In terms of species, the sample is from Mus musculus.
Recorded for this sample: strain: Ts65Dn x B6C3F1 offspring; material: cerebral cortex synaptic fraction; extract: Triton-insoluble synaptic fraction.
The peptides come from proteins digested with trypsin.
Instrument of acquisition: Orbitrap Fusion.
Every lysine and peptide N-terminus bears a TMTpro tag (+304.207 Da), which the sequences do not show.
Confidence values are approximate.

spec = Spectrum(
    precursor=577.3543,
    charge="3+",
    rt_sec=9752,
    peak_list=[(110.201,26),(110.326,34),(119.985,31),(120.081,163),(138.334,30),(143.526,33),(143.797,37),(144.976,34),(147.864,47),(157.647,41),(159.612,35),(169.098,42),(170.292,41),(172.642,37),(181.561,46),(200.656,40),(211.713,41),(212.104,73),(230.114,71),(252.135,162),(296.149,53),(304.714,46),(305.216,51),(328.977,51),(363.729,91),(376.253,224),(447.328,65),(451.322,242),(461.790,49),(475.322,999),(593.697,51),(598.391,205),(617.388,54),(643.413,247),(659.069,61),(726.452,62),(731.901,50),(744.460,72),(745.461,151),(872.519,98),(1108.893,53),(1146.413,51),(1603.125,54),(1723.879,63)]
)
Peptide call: AVPATQIFFK 99%
Mods: only the fixed ones | Calculated monoisotopic mass: 1729.0424 Da | Error: -0.8 ppm | Backbone bonds with an ion: 8 of 9 | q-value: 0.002 | Observed mass: 1729.041 Da
What each peak is:
ion	m/z
immonium F	120.081
internal PA	169.098
internal TQ-H2O	212.104
internal TQ	230.114
cleaved tag	305.216
b1	376.253
a2	447.328
y1	451.322
b2	475.322
y2	598.391
b4	643.413
b5-H2O	726.452
b5	744.460
y3	745.461
b6	872.519